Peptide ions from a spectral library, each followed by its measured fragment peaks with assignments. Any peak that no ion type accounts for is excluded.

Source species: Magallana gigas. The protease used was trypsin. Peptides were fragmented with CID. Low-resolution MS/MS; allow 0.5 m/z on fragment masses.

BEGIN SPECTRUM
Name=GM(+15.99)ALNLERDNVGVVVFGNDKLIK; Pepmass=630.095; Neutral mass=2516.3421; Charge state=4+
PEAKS
<peak mz="205.04" i="0.022"/> = b2
<peak mz="565.72" i="0.026"/> = b10²⁺
<peak mz="592.03" i="0.024"/> = y16³⁺
<peak mz="615.77" i="0.099"/> = b11²⁺
<peak mz="645.14" i="0.153"/> = y12²⁺
<peak mz="748.55" i="0.242"/> = y20³⁺
<peak mz="772.20" i="1.000"/> = y21³⁺
END SPECTRUM
Probability: 99%